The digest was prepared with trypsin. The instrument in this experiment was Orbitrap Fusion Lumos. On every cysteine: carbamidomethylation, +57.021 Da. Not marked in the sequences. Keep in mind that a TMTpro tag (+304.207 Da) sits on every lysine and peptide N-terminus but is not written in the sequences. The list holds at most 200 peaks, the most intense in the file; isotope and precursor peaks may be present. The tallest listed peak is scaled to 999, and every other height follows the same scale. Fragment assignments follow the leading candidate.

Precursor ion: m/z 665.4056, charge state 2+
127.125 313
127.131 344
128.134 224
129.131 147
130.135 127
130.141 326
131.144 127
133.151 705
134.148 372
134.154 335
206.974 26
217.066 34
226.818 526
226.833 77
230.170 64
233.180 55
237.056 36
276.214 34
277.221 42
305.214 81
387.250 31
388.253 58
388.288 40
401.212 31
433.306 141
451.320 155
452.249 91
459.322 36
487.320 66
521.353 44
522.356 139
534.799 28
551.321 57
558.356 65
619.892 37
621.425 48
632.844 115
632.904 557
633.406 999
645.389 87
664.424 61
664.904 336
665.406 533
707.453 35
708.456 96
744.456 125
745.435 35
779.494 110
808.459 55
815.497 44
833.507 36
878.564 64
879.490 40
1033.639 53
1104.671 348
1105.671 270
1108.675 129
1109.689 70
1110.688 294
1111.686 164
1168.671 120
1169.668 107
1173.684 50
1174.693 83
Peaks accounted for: 451.32 is y1 | 522.36 is y2 | 621.43 is y3 | 708.46 is y4 | 779.49 is y5 | 878.56 is y6 | 452.25 is b1 | 551.32 is b2 | 808.46 is b5 | 879.49 is b6 | 433.31 is y1-H2O | 487.32 is b2-CH4SO | 558.36 is b3-CH4SO | 645.39 is b4-CH4SO | 744.46 is b5-CH4SO | 815.50 is b6-CH4SO | 633.41 is prec-CH4SO 2+ | 665.41 is prec 2+ | 305.21 is whole tag | 127.13 is tag reporter | 127.13 is tag reporter | 128.13 is tag reporter | 129.13 is tag reporter | 130.14 is tag reporter | 130.14 is tag reporter | 131.14 is tag reporter | 133.15 is tag reporter | 134.15 is tag reporter | 134.15 is tag reporter
ID: M(ox)VASVAK (99%)
PTMs: oxidation on M1
Monoisotopic mass: 1328.7983 Da
Error: -1.2 ppm
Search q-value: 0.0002
Order not shown by the fragments: none